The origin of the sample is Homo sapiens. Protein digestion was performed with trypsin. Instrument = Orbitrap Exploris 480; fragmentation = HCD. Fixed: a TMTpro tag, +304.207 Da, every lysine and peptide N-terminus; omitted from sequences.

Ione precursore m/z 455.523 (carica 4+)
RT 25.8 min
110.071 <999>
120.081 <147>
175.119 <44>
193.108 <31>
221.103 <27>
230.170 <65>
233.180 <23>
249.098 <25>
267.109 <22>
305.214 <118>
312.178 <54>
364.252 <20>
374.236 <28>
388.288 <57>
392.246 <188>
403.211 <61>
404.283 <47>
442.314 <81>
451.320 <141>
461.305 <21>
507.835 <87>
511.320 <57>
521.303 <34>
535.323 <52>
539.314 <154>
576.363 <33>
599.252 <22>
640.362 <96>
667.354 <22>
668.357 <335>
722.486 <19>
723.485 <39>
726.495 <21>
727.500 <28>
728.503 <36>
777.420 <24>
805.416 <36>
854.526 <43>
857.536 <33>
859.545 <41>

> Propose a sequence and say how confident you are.
SFEHMKK - confident, 99%

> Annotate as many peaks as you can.
- imm H, 110.07
- b(3), 668.36
- b(1), 392.25
- b(2), 539.31
- imm F, 120.08
- y(1), 451.32
- cleaved tag, 305.21
- a(3), 640.36
- y(3)^2+, 507.84
- y(2)^2+, 442.31
- b(4)^2+, 403.21
- a(2), 511.32
- b(4), 805.42
- b(2)-H2O, 521.30
- y(4)^2+, 576.36
- int EH-H2O, 249.10
- a(4), 777.42
- int EH, 267.11
- a(1), 364.25

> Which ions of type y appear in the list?
y1, y2, y3 and y4.

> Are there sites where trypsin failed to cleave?
Number missed: 1, directly after K6.

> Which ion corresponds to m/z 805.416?
That's b(4) at m/z 805.416, in other words the first 4 residues (SFEH), charge 1+.

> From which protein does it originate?
Glucosamine 6-phosphate N-acetyltransferase (GNPNAT1, Q96EK6), residues 74 to 80.